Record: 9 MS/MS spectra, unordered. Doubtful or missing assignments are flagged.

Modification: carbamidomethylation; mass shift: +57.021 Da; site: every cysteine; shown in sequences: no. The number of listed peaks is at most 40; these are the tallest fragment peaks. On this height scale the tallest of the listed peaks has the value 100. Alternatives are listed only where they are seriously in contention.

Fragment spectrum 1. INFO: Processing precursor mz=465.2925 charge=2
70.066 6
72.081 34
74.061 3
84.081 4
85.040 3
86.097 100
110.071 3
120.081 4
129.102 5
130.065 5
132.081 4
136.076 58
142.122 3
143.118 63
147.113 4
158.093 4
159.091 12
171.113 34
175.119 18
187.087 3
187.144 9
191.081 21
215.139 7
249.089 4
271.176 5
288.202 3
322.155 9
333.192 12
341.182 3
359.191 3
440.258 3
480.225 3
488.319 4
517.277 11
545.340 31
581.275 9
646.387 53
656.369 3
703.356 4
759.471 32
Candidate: AVITGSLLR
Confidence: 99%
Formula: C41H76N12O12
Monoisotopic mass: 928.5706 Da
Precursor mass error: -0.1 ppm
Observed mass: 928.570 Da
Ions assigned:
- 72.08: imm V
- 74.06: imm T
- 86.10: imm L/I
- 143.12: a2
- 158.09: y1-NH3
- 171.11: b2
- 175.12: y1
- 187.14: IT-CO internal
- 215.14: IT internal
- 271.18: y2-NH3
- 288.20: y2
- 359.19: ITGS internal
- 488.32: y4
- 545.34: y5
- 646.39: y6
- 759.47: y7

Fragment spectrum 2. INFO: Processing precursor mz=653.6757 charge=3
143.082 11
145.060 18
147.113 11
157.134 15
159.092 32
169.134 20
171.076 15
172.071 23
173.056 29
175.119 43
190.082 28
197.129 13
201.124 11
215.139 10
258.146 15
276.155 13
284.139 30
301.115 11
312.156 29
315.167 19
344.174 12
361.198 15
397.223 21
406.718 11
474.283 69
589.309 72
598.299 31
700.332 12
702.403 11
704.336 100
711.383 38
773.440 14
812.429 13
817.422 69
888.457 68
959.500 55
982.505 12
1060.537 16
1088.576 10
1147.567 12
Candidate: KDAPWLTSTAALDDLWR
Confidence: 90%
Formula: C89H135N23O27
Monoisotopic mass: 1957.9898 Da
Precursor mass error: +7.9 ppm
Observed mass: 1958.005 Da
Ions assigned:
- 143.08: AA internal
- 159.09: imm W
- 175.12: y1
- 197.13: LT-H2O internal
- 215.14: LT internal
- 284.14: PW internal
- 315.17: b3
- 344.17: y2-NH3
- 361.20: y2
- 397.22: PWL internal
- 406.72: b7^2+
- 474.28: y3
- 589.31: y4
- 598.30: b5
- 704.34: y5
- 711.38: b6
- 812.43: b7
- 817.42: y6
- 888.46: y7
- 959.50: y8
- 982.51: b9-H2O
- 1060.54: y9
- 1147.57: y10

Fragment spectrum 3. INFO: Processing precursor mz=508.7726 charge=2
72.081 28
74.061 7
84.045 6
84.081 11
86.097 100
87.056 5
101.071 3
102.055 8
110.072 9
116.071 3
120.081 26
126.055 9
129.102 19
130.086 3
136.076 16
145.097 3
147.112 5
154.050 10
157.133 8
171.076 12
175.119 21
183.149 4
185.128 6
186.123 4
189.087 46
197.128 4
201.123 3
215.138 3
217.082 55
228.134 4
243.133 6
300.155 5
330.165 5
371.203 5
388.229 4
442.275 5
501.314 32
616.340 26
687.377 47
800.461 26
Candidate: SEIADLNVR
Confidence: 99%
Formula: C42H73N13O16
Monoisotopic mass: 1015.5298 Da
Precursor mass error: +0.8 ppm
Observed mass: 1015.531 Da
Ions assigned:
- 72.08: imm V
- 84.05: imm E-H2O
- 86.10: imm L/I
- 87.06: imm N
- 102.06: imm E
- 157.13: IA-CO internal
- 175.12: y1
- 185.13: IA internal
- 189.09: a2
- 215.14: EI-CO internal
- 217.08: b2
- 228.13: LN internal
- 243.13: EI internal
- 300.16: IAD internal
- 330.17: b3
- 371.20: y3-NH3
- 388.23: y3
- 501.31: y4
- 616.34: y5
- 687.38: y6
- 800.46: y7

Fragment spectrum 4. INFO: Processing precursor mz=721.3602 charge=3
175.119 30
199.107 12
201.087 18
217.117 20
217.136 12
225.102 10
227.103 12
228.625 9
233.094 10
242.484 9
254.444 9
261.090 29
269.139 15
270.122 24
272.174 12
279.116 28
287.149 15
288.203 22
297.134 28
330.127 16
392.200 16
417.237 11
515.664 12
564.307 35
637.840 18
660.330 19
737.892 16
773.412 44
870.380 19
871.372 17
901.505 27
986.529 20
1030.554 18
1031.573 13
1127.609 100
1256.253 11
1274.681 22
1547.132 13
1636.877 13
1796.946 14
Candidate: QWIMEAEFPERLNTEIR
Confidence: 90%
Formula: C96H148N26O29S
Monoisotopic mass: 2161.0626 Da
Precursor mass error: -1.8 ppm
Observed mass: 2161.059 Da
Ions assigned:
- 175.12: y1
- 199.11: PE-CO internal
- 201.09: EA internal
- 227.10: PE internal
- 233.09: ME-CO internal
- 261.09: ME internal
- 287.15: a2
- 288.20: y2
- 297.13: b2-H2O
- 330.13: EAE internal
- 417.24: y3
- 564.31: y9^2+
- 637.84: y10^2+
- 737.89: y12^2+
- 870.38: b7-H2O
- 871.37: b7-NH3
- 901.51: y7
- 1030.55: y8
- 1127.61: y9
- 1274.68: y10

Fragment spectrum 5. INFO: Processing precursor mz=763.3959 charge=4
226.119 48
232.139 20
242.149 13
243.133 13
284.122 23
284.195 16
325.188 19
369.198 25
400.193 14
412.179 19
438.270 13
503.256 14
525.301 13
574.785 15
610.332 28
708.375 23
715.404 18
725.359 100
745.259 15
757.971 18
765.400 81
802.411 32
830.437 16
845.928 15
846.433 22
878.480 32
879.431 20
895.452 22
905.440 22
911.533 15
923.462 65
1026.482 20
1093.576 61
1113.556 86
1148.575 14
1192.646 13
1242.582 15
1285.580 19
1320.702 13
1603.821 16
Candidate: DGARPLDPTPGAVLSPADGAVSQLGPIEHGR
Confidence: 99%
Formula: C131H212N40O44
Monoisotopic mass: 3049.5581 Da
Precursor mass error: -1.2 ppm
Observed mass: 3049.554 Da
Ions assigned:
- 226.12: PGA internal
- 232.14: y2
- 242.15: QL internal
- 243.13: IE internal
- 284.12: PAD internal
- 284.20: AVL internal
- 325.19: PGAV internal
- 369.20: y3
- 400.19: b4
- 412.18: PADGA internal
- 438.27: PGAVL internal
- 525.30: PGAVLS internal
- 574.79: b12^2+
- 610.33: b6
- 708.38: y6
- 725.36: b7
- 765.40: y7
- 802.41: y16^2+
- 845.93: y17^2+
- 846.43: y17^2+ iso1
- 878.48: y8
- 905.44: b9-H2O
- 923.46: b9
- 1093.58: y10
- 1148.58: b12
- 1192.65: y11
- 1320.70: y13
- 1603.82: y16

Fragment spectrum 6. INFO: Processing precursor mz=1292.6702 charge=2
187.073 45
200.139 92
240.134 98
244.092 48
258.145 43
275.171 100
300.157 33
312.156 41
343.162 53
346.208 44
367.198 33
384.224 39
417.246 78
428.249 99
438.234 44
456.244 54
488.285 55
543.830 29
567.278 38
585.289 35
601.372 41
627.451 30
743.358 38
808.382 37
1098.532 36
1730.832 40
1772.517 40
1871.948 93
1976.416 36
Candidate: VGEGIEKPVDNFAEEVAAQLAAAKQ
Confidence: 90%
Formula: C113H182N30O39
Monoisotopic mass: 2583.3180 Da
Precursor mass error: +3.0 ppm
Observed mass: 2583.326 Da
Ions assigned:
- 187.07: GE internal
- 200.14: AK internal
- 244.09: GEG internal
- 258.15: a3
- 275.17: y2
- 300.16: EGI internal
- 312.16: PVD internal
- 343.16: b4
- 346.21: y3
- 384.22: AAQL internal
- 417.25: y4
- 428.25: a5
- 438.23: b5-H2O
- 456.24: b5
- 488.29: y5
- 567.28: b6-H2O
- 585.29: b6
- 601.37: y6
- 743.36: b14^2+
- 1871.95: y18

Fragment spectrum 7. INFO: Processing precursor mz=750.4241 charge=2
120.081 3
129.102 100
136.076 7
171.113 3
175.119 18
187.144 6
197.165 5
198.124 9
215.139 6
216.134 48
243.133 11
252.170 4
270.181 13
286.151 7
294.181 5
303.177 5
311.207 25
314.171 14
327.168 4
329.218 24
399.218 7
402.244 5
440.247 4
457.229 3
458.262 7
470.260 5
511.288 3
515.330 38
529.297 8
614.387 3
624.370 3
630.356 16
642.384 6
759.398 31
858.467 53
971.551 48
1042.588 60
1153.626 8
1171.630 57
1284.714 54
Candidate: AKLESLVEDLVQR
Confidence: 55%
Runners-up: KALESLVEDLVQR (prob. 45%)
The order of two neighbouring residues is in doubt.
Observed mass: 1498.834 Da
Ions assigned, assuming the first:
- 175.12: y1
- 286.15: y2-NH3
- 303.18: y2
- 402.24: y3
- 457.23: LVED internal
- 458.26: KLES internal
- 511.29: b5-H2O
- 515.33: y4
- 529.30: b5
- 614.39: a6
- 624.37: b6-H2O
- 630.36: y5
- 642.38: b6
- 759.40: y6
- 858.47: y7
- 971.55: y8

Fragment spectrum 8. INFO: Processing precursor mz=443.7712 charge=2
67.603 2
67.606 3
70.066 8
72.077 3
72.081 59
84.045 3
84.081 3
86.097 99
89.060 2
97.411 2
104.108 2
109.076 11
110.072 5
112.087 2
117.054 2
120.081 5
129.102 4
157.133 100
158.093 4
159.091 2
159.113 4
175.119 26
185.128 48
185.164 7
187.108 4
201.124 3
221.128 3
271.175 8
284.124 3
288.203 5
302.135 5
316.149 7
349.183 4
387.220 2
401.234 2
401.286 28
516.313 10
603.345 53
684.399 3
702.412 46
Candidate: ALVSDILR
Confidence: 99%
Formula: C39H71N11O12
Monoisotopic mass: 885.5284 Da
Precursor mass error: -0.6 ppm
Observed mass: 885.528 Da
Ions assigned:
- 72.08: imm V
- 86.10: imm L/I
- 112.09: imm R-NH3
- 157.13: a2
- 158.09: y1-NH3
- 159.11: VS-CO internal
- 175.12: y1
- 185.13: b2
- 187.11: VS internal
- 271.18: y2-NH3
- 284.12: VSD-H2O internal
- 288.20: y2
- 302.14: VSD internal
- 316.15: SDI internal
- 401.29: y3
- 516.31: y4
- 603.35: y5
- 684.40: y6-H2O
- 702.41: y6

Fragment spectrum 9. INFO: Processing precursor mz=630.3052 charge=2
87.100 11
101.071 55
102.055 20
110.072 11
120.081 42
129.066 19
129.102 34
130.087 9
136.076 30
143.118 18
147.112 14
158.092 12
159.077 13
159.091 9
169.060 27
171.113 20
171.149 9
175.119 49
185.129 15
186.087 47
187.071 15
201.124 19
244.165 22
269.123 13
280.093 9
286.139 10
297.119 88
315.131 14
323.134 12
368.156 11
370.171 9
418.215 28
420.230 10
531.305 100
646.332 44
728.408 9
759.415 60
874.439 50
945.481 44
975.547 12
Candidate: EGQADLDLGWR
Confidence: 99%
Formula: C54H82N16O19
Monoisotopic mass: 1258.5942 Da
Precursor mass error: +1.3 ppm
Observed mass: 1258.596 Da
Ions assigned:
- 101.07: imm Q
- 102.06: a1
- 143.12: LG-CO internal
- 158.09: y1-NH3
- 159.08: a2
- 159.09: imm W
- 169.06: b2-H2O
- 171.11: LG internal
- 175.12: y1
- 186.09: GQ internal
- 187.07: b2
- 286.14: DLG internal
- 297.12: b3-H2O
- 315.13: b3
- 368.16: b4-H2O
- 418.22: y3
- 531.31: y4
- 646.33: y5
- 759.42: y6
- 874.44: y7
- 945.48: y8

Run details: Enzyme used for proteolysis: trypsin. Setup: Q Exactive, HCD.